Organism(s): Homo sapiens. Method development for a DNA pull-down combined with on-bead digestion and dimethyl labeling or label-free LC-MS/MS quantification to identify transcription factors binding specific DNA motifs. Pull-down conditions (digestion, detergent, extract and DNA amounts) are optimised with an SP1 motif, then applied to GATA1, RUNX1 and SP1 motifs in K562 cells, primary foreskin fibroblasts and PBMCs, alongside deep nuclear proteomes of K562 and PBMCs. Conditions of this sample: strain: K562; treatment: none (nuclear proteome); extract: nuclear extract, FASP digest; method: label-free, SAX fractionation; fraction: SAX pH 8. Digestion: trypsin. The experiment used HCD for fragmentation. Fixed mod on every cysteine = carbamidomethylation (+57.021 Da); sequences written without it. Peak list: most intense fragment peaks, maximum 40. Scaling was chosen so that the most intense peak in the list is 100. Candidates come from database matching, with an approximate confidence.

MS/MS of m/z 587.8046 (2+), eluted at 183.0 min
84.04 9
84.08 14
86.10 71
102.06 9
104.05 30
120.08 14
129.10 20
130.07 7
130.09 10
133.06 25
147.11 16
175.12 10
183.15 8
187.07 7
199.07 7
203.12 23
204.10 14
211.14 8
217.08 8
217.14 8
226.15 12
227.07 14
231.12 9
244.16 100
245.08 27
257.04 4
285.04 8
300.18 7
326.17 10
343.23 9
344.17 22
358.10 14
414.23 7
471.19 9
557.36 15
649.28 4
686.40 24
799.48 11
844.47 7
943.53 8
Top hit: EDMLETLVPK
Est. probability: 0.99
Modifications: none
Chemical formula: C51H87N11O18S
Cleavages seen: 7 of 9
Source protein: G-patch domain and KOW motifs-containing protein (GPKOW, Q92917)
Location: 407-416
Residues whose order the peaks leave open: E1-D2, T6-L7
Fragment ions: 84.04 imm. E-H2O, 84.08 imm. K-NH3, 86.10 imm. L/I, 102.06 a(1), 104.05 imm. M, 129.10 y(1)-H2O, 130.09 y(1)-NH3, 147.11 y(1), 217.08 a(2), 226.15 y(2)-H2O, 227.07 b(2)-H2O, 244.16 y(2), 245.08 b(2), 343.23 y(3), 358.10 b(3)-H2O, 471.19 b(4)-H2O, 557.36 y(5), 686.40 y(6), 799.48 y(7)